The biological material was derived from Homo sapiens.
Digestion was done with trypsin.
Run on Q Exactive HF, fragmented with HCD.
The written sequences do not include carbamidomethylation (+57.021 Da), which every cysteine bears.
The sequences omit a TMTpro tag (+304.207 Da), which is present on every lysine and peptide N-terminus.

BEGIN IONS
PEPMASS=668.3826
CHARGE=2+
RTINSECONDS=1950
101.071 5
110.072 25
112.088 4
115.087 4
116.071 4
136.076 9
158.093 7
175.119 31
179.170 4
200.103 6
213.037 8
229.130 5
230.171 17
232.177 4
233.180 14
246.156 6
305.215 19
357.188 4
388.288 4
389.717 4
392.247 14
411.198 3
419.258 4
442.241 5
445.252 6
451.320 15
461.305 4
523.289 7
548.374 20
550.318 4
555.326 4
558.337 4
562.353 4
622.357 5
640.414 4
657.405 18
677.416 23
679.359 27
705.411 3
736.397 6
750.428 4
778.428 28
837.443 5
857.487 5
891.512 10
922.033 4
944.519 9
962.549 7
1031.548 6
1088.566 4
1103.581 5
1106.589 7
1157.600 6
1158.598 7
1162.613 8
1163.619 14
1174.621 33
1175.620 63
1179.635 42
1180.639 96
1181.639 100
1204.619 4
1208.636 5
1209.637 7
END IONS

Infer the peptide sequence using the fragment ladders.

For the precursor at m/z 668.3826 in charge state 2+, the neutral mass is 1334.751 Da.

The y series is read from the C-terminus and starts from water plus a proton (19.018):
y1 175.119: +156.101 = R
y2 246.156: +71.037 = A
y4 445.252: +199.096 = a gap (could be A + Q, in either order)
y5 558.337: +113.085 = L/I
y6 657.405: +99.068 = V
y8 857.487: +200.082 = a gap (could be A + E, in either order)
y9 944.519: +87.032 = S
From the end of the y ladder to the whole peptide (MH+): 391.24 = S with the terminal +304.21

b series | from N-terminus | start H+ (1.007):
b1 392.247: +391.240 = S with the terminal +304.21
b3 550.318: +158.071 = a gap (could be A + S, or G + T, in either order)
b4 679.359: +129.041 = E
b5 778.428: +99.069 = V
b6 891.512: +113.084 = L/I
b7 962.549: +71.037 = A
Interval from the last b ion to the full peptide (MH+ less H2O): 355.20 = a gap of unknown composition

b 550.318 plus y 857.487 differs from the neutral mass plus two protons by 71.04 = A
b 962.549 plus y 246.156 differs from the neutral mass plus two protons by 128.06 = Q

The peptide matched here is SSAEVIAQAR; its mass is calculated as 1334.748 Da. The mass differences alone cannot distinguish L from I.

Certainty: confident
Peak annotations:
| m/z | ion |
|---|---|
| 175.119 | y(1) |
| 778.428 | b(5) |
| 679.359 | b(4) |
| 305.215 | tag ion |
| 657.405 | y(6) |
| 392.247 | b(1) |
| 891.512 | b(6) |
| 944.519 | y(9) |
| 962.549 | b(7) |
| 158.093 | y(1)-NH3 |
| 445.252 | y(4) |
| 246.156 | y(2) |
| 229.130 | y(2)-NH3 |
| 857.487 | y(8) |
| 101.071 | immonium Q |
| 112.088 | immonium R-NH3 |
| 550.318 | b(3) |
| 558.337 | y(5) |
| 750.428 | a(5) |
| 357.188 | y(3)-NH3 |